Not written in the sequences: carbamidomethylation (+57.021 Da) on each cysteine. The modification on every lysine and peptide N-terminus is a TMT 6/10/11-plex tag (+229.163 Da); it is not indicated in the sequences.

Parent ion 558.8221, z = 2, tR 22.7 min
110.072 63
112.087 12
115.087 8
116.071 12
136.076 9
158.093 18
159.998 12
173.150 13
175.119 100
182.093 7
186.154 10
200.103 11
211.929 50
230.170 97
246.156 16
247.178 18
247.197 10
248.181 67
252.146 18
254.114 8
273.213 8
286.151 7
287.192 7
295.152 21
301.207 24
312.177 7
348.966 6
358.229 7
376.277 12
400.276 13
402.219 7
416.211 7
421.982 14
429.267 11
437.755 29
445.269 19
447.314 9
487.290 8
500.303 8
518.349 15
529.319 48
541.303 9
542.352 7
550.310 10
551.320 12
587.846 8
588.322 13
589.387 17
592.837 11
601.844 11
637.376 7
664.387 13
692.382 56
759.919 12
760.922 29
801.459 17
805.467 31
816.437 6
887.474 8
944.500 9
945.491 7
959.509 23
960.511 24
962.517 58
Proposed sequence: AVEYIHR
Chance of being right: 99%
Formula: C48[13C]4H82N13[15N]O13 | Calculated monoisotopic mass: 1115.6290 Da | Explained intensity: 45% | Protein: Phycobiliprotein ApcE (apcE, P28035) | Protein's organism: Synechococcus sp. | Order not fixed by the main ion series: none
Annotated peaks: 110.07 -> H immonium, 112.09 -> R-NH3 immonium, 136.08 -> Y immonium, 158.09 -> y1-NH3+, 175.12 -> y1+, 230.17 -> tag ion, 273.21 -> a1+, 286.15 -> y4-NH3++, 295.15 -> y2-NH3+, 301.21 -> b1+, 312.18 -> y2+, 400.28 -> b2+, 529.32 -> b3+, 550.31 -> parent-NH3++, 588.32 -> y4+, 664.39 -> a4+, 692.38 -> b4+, 805.47 -> b5+, 816.44 -> y6+

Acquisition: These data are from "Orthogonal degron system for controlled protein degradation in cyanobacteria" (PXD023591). Sample: Synechococcus elongatus PCC 7942 = FACHB-805. Sample conditions: strain: PCC 7942; method: TMT labelling, nanoLC-MS/MS Q Exactive HF-X, HCD DDA; mixed conditions: uninduced, 2 h induced, 4 h induced degron system (3 replicates each). Enzyme: trypsin.